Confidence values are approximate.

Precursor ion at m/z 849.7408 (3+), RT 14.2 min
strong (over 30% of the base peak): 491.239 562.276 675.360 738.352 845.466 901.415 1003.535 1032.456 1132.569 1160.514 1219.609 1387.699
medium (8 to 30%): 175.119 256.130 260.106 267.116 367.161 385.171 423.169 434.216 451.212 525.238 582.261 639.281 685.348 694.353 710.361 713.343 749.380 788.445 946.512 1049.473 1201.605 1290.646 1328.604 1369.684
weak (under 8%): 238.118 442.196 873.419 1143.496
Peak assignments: y15 at 1387.70, b11 at 1160.51, y11 at 1003.54, b8 at 738.35, y6 at 562.28, b9 at 901.42, y9 at 845.47, y7 at 675.36, y5 at 491.24, b10 at 1032.46, y12 at 1132.57, y15^2 at 694.35, y10 at 946.51, y8 at 788.45, y15-18 at 1369.68, y15-18^2 at 685.35, b7 at 639.28, int(MQ) at 260.11, int(P(ox)AA) at 256.13, y1 at 175.12, y16-18^2 at 749.38, a8 at 710.36, b6 at 525.24, int(YMQ) at 423.17, int(P(ox)AAE) at 385.17, y4 at 434.22, b9^2 at 451.21, a9 at 873.42, b11-17 at 1143.50, int(P(ox)AAEG) at 442.20
Suggested sequence: GVHSGSNVYMQP(ox)AAEGTGLIAGGAMR, probability 99%
Elemental formula: C106H171N33O36S2 | Calculated mass: 2546.2006 Da | Mass error: -0.0 ppm | Share of listed intensity explained: 88% | Cleavages seen: 16 of 25 | Precursor neutral mass: 2546.201 Da | Residues the ladder does not order: G1-S6, P12-A14, G23-M25

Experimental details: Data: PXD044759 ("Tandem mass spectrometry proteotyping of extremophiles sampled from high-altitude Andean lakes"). Proteolysis was carried out with trypsin. MS/MS acquired on Q Exactive HF.